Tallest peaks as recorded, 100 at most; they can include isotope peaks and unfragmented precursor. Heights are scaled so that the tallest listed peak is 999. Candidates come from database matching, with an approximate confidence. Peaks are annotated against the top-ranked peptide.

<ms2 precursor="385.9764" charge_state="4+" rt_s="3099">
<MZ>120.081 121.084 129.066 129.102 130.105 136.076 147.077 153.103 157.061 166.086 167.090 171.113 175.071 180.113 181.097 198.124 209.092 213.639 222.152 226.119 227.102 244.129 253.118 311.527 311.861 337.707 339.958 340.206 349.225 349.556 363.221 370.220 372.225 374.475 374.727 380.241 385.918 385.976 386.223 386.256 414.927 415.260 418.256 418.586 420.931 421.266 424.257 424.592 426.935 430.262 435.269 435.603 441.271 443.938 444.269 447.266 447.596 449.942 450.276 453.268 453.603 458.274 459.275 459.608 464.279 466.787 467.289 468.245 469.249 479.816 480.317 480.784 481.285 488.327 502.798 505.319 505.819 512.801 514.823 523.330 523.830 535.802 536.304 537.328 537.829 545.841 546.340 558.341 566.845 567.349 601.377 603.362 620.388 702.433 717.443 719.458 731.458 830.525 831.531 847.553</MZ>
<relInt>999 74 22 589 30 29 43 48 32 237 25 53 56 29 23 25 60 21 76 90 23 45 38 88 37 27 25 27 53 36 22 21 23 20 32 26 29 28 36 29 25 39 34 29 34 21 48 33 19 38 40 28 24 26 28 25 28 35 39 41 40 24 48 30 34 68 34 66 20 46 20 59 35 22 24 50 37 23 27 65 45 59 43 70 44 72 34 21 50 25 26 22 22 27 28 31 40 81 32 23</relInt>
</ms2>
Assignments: y1 = 166.09; y2 = 253.12; y4 = 468.25; y9++ = 535.80; b2 = 244.13; b3 = 372.23; b8++ = 480.78; b9++ = 537.33; b10++ = 601.38; b11+++ = 430.26; b12+++ = 459.28; b2-H2O = 226.12; b2-NH3 = 227.10; precursor++++ = 385.98; immonium F = 120.08; immonium Y = 136.08; immonium F M+1 = 121.08; y1 M+1 = 167.09; b12+++ M+1 = 459.61; y4 M+1 = 469.25; b8++ M+1 = 481.29; y9++ M+1 = 536.30; b9++ M+1 = 537.83
Assignment: DKKVLRGYLKSSF
Confidence: high
Next best: nothing close
PTMs: none | Molecular formula: C71H117N19O19 | Theoretical neutral mass: 1539.8773 Da | Error: -0.5 ppm | Share of listed intensity explained: 40% | Backbone bonds with an ion: 8 of 12 | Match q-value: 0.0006 | Source protein: Large ribosomal subunit protein eL6 (LOC113503104, A0A7E5WJ27) | Location: 247-259

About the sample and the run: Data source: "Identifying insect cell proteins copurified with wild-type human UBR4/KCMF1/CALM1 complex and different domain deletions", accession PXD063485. The biological source of the sample is Trichoplusia ni. Sample details: strain: High Five cells; material: purified recombinant human UBR4/KCMF1/CALM1 complex with copurified insect proteins; extract: HisTrap affinity and size-exclusion purification. Cleaved with Asp-N. Instrument: Orbitrap Exploris 480 (fragmentation by HCD).